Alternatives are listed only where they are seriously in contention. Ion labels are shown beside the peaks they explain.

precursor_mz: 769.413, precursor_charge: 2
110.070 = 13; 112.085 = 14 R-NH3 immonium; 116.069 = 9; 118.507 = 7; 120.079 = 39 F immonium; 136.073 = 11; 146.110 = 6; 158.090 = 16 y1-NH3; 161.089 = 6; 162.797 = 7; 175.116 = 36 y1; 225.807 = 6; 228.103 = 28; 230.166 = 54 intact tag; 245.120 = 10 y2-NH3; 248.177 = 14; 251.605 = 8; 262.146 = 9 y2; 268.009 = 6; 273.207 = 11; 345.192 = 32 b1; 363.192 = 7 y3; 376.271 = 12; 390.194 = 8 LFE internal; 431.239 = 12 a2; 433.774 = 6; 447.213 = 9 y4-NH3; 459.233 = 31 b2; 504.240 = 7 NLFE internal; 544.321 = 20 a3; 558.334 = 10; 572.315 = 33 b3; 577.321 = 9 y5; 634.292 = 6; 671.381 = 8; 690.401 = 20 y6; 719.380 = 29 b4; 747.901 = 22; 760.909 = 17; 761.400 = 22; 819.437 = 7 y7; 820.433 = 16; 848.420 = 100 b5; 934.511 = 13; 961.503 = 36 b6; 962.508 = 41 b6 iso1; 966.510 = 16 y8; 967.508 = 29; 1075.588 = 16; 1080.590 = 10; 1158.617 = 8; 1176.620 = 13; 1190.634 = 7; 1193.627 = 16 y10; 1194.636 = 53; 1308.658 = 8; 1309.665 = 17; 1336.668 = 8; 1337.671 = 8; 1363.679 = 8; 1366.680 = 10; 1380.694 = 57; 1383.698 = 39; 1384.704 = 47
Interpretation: (tmt)-DNLFEIITTSR
Certainty: very high
Mods: a TMT 6/10/11-plex tag on the N-terminus; Chemical formula: C65[13C]4H113N16[15N]O22; Calculated mass: 1536.8351 Da; Share of listed intensity explained: 50%; Cleavages seen: 9 of 10; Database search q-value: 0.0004; Source protein: Pleckstrin homology domain-containing family A member 2 (Plekha2, Q9ERS5); Residues: 264-274; Neutral mass: 1536.811 Da

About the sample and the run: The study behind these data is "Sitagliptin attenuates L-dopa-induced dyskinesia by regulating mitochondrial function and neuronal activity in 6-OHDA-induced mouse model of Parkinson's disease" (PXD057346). Source species: Mus musculus. Conditions of this sample: run type: fraction series; material: striatum; mixed conditions: vehicle + L-dopa and sitagliptin + L-dopa; fraction: fraction 07. The digest was prepared with trypsin. The peptide ions were fragmented by HCD; the mass spectrometer was Orbitrap Exploris 240.